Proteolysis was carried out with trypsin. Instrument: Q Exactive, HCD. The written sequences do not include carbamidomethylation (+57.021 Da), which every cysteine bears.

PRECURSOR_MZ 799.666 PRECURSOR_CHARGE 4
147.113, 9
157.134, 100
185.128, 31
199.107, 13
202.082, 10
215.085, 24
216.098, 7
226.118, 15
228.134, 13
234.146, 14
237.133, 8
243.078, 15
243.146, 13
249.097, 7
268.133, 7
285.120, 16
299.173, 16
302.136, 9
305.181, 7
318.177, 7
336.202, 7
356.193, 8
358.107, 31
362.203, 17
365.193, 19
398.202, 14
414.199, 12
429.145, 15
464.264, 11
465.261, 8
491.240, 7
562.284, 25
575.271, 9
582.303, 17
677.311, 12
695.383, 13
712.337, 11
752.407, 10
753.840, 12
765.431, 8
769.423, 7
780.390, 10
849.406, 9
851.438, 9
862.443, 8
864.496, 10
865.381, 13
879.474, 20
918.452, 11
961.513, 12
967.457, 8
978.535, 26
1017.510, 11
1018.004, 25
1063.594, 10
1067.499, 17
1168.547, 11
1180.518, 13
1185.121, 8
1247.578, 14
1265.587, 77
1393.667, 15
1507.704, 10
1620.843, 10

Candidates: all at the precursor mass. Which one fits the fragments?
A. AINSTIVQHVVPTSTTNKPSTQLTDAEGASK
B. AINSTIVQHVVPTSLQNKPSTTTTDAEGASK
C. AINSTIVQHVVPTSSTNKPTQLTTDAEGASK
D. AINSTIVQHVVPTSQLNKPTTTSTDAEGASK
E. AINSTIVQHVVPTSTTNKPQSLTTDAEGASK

D, that is, AINSTIVQHVVPTSQLNKPTTTSTDAEGASK.

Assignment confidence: confident, 99%
Peak assignments: 147.11 -> y1; 234.15 -> y2; 305.18 -> y3; 362.20 -> y4; 491.24 -> y5; 562.28 -> y6; 677.31 -> y7; 865.38 -> y9; 1067.50 -> y11; 1168.55 -> y12; 1265.59 -> y13; 1393.67 -> y14; 1507.70 -> y15; 918.45 -> y18²⁺; 1017.51 -> y20²⁺; 1185.12 -> y23²⁺; 185.13 -> b2; 299.17 -> b3; 1063.59 -> b10; 1247.58 -> y13-H2O; 157.13 -> a2; 199.11 -> int. PT; 202.08 -> int. NS; 216.10 -> int. SQ; 228.13 -> int. IN; 237.13 -> int. HV; 243.15 -> int. NK; 336.20 -> int. HVV; 356.19 -> int. QLN; 365.19 -> int. VQH; 414.20 -> int. PTSQ; 464.26 -> int. VQHV; 1018.00 -> y20²⁺ isotope